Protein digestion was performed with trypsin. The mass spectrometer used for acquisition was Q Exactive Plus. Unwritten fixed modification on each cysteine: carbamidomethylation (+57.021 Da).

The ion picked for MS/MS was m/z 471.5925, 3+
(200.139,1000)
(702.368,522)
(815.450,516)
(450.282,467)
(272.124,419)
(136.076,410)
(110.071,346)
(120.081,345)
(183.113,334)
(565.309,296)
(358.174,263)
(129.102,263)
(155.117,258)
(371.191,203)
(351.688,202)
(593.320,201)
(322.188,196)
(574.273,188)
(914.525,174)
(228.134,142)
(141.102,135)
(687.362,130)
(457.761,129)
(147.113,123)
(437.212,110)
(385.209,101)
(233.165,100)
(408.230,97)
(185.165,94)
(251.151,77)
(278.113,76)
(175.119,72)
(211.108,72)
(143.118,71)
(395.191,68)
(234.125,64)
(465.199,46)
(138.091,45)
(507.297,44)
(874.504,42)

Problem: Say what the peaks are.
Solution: 147.11 y1+ +K | 450.28 y3+ +FR | 565.31 y4+ +D | 702.37 y5+ +H | 351.69 y5++ | 815.45 y6+ +L | 408.23 y6++ | 914.53 y7+ +V | 457.76 y7++ | 507.30 y8++ +V | 593.32 y10++ +GD | 228.13 b2+ +NL | 129.10 y1-H2O+ | 211.11 b2-NH3+ | 200.14 a2+ | 251.15 internal LH | 272.12 internal GDV | 371.19 internal GDVV | 385.21 internal LGDV | 110.07 imm. H | 120.08 imm. F

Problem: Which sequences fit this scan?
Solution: NLGDVVLHDFRK
Assignment confidence: 99%
Alternatives: none in contention

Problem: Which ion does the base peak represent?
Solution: Peak m/z 200.139 -> a2+: the first 2 residues (NL), charge 1+, minus CO.

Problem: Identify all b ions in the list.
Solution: b2.